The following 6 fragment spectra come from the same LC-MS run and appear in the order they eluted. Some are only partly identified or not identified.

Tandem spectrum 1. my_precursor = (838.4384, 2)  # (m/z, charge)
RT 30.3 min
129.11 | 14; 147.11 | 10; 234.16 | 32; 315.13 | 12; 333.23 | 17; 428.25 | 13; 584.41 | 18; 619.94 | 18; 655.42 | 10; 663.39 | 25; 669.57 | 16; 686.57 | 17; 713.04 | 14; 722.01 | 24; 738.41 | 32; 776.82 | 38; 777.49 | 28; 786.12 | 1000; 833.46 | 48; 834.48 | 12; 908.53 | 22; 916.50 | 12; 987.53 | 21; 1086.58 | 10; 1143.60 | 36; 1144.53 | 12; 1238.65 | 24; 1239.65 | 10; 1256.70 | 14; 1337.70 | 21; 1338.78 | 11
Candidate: KADIGVAM[+57.0215]GIAGSDVSK (uncertain, 40%)
Annotated peaks:
147.11  y1
234.16  y2
333.23  y3
663.39  y7
833.46  y9
428.25  b4
584.41  b6
655.42  b7
722.01  b15^2
129.11  y1-H2O
834.48  y9 iso1

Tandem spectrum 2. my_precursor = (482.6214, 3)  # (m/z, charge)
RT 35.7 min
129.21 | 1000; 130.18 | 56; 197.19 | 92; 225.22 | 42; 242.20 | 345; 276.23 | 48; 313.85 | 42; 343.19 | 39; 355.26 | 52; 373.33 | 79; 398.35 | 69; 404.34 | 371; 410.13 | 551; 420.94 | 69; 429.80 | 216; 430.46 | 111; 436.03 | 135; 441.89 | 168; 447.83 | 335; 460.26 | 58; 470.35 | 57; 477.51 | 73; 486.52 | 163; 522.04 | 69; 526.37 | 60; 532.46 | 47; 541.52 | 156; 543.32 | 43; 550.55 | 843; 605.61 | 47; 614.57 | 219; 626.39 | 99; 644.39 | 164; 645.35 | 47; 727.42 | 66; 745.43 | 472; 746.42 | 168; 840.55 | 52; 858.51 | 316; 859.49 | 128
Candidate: [+43.0058]-LKGAILTTMLVSR (outside chance, 30%)
Annotated peaks:
404.34  y7^2
526.37  b5
543.32  b10^2
343.19  y3-H2O
129.21  a1

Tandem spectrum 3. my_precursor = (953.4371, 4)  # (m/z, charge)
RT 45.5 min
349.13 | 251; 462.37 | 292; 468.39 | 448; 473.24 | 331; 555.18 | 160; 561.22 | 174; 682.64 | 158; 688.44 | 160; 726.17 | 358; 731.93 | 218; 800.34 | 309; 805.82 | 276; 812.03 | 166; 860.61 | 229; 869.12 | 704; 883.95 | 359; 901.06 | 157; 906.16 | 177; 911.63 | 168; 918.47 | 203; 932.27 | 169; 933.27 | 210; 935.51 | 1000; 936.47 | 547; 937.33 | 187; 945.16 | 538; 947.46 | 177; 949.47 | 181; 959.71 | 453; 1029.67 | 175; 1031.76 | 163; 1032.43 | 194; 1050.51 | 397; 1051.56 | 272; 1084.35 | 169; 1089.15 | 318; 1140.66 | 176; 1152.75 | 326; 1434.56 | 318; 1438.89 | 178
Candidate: H[+57.0215]GGYQPSDEHKTDLNPDNLQGGDDLDPNYVLSSR (outside chance, 10%); HGGYQPSDEH[+57.0215]KTDLNPDNLQGGDDLDPNYVLSSR (outside chance, 10%); [+57.0215]-HGGYQPSDEHKTDLNPDNLQGGDDLDPNYVLSSR (outside chance, 10%)
The doubt is over which residue is modified.
Annotated peaks (best match):
349.13  y3
462.37  y4
561.22  y5
935.51  y8
468.39  y8^2
1050.51  y9
932.27  y17^2
812.03  b14^2
869.12  b15^2
1031.76  b18^2
1152.75  b20^2
1438.89  b26^2
959.71  b26^3
1084.35  b29^3
918.47  y8-NH3
688.44  b18^3 or y12-H2O^2
726.17  b19^3 or y13^2
936.47  y8 iso1
1051.56  y9 iso1

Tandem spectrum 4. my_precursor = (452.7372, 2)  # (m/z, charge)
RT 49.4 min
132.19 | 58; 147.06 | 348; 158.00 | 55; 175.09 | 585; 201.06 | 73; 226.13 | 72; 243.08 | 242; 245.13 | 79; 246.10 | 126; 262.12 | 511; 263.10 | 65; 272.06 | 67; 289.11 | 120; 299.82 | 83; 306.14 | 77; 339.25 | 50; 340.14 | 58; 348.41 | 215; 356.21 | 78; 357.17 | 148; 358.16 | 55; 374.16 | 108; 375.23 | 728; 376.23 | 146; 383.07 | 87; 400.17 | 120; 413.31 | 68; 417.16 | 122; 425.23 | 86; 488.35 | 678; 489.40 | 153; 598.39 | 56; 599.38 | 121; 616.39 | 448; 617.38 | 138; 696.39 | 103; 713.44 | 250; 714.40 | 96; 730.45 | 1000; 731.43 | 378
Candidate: [+43.0058]-MNQLLSR (probable, 85%)
PTMs: carbamylation on the N-terminus
Theoretical neutral mass: 903.4596 Da
Mass error: +0.2 ppm
From protein: Synapsin-2 (Syn2, Q64332)
Order not fixed by the main ion series: S6-R7
Annotated peaks:
262.12  y2
375.23  y3
488.35  y4
616.39  y5
730.45  y6
289.11  b2
417.16  b3
245.13  y2-NH3
598.39  y5-H2O
599.38  y5-NH3
299.82  y5-H2O^2
272.06  b2-NH3
400.17  b3-NH3
147.06  a1
175.09  y1 or b1
713.44  y6-NH3 or b6-NH3
376.23  y3 iso1
489.40  y4 iso1
617.38  y5 iso1
731.43  y6 iso1

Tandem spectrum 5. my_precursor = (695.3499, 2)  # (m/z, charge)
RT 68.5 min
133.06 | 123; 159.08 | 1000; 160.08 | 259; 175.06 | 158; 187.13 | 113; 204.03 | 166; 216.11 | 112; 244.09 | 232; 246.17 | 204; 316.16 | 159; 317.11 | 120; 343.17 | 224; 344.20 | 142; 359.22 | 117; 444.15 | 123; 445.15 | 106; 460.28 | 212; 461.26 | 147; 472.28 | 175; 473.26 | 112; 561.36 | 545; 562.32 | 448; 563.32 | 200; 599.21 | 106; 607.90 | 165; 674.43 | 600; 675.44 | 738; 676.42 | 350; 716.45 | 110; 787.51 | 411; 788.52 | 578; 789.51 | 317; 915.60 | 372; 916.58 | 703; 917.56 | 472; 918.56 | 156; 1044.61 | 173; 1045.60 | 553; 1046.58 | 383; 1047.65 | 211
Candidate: [+43.0058]-C[+57.0215]LEEVEDLIVK (uncertain, 40%)
Annotated peaks:
246.17  y2
359.22  y3
472.28  y4
716.45  y6
204.03  b1
674.43  b5

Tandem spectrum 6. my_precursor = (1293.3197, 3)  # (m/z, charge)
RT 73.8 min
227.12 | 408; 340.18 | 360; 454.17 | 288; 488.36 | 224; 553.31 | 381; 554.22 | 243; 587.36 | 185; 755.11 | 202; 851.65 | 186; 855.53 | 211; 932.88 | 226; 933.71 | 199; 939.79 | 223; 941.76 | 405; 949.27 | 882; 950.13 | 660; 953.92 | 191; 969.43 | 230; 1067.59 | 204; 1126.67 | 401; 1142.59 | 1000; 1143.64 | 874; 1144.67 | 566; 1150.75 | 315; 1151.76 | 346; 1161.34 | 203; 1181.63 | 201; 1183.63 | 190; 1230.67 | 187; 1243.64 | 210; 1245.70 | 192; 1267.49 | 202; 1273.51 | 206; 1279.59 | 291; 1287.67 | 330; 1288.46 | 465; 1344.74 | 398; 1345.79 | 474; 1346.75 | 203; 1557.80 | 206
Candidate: ELKQENIIN[+0.9840]FFEDNFVPEINVTTPSQNEVLEVK (uncertain, 40%); ELKQEN[+0.9840]IINFFEDNFVPEINVTTPSQNEVLEVK (outside chance, 20%); ELKQ[+0.9840]ENIINFFEDNFVPEINVTTPSQNEVLEVK (outside chance, 15%); ELKQENIINFFEDN[+0.9840]FVPEINVTTPSQNEVLEVK (outside chance, 5%)
The doubt is over which residue is modified.
Annotated peaks (best match):
488.36  y4
587.36  y5
1142.59  y10
1243.64  y11
1344.74  y12
1557.80  y14
949.27  y17^2
855.53  b7
1230.67  b10
1161.34  b19^2
1267.49  b21^2
1287.67  precursor-H2O^3
1143.64  y10 iso1

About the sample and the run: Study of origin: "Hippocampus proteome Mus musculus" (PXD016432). organism=Mus musculus. The proteins were cleaved with trypsin. The instrument in this experiment was Orbitrap Fusion ETD; ions were fragmented by HCD. Fragment m/z values are accurate only to about 0.5.